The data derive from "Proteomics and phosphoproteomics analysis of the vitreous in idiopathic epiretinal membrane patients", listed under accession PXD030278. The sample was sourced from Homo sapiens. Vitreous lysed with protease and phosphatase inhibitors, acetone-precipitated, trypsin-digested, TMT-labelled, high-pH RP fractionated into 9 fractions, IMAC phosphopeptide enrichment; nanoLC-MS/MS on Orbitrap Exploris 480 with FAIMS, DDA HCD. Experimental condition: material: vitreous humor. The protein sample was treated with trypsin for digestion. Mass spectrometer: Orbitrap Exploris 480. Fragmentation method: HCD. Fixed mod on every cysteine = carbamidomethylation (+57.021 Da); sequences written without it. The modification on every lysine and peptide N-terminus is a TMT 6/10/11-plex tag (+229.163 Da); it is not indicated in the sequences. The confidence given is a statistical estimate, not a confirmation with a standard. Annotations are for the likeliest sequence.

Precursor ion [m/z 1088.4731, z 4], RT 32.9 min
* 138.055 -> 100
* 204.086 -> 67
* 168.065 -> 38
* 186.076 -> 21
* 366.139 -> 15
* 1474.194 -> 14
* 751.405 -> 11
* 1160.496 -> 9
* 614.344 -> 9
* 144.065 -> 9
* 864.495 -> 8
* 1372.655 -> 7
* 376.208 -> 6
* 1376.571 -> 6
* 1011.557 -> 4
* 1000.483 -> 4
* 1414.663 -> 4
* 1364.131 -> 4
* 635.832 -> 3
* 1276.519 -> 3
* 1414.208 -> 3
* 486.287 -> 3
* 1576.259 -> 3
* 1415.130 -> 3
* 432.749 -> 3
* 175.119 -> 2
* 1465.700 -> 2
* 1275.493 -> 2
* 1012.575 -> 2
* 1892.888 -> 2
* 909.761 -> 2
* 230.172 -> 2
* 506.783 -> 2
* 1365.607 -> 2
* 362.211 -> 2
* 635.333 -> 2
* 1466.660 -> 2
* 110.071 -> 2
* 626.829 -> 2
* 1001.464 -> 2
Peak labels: {"175.119": "y1 +R", "1160.496": "y9", "1376.571": "y11 +TD", "486.287": "b2 +QQ", "614.344": "b3 +Q", "751.405": "b4 +H", "376.208": "b4++", "864.495": "b5 +L", "432.749": "b5++", "1011.557": "b6 +F", "635.333": "b9++ +GSN", "138.055": "oxonium HexNAc fragment", "144.065": "oxonium HexNAc fragment", "168.065": "oxonium HexNAc-2H2O", "186.076": "oxonium HexNAc-H2O", "204.086": "oxonium HexNAc", "366.139": "oxonium HexHexNAc", "1372.655": "Y0++", "1474.194": "Y1++", "110.071": "H immonium", "230.172": "tag ion"}
Peptide: QQQHLFGSNVTDCSGNFCLFR, glycosylated (about 1607 Da of glycan, composition uncertain) (90%)
Precursor neutral mass: 4349.863 Da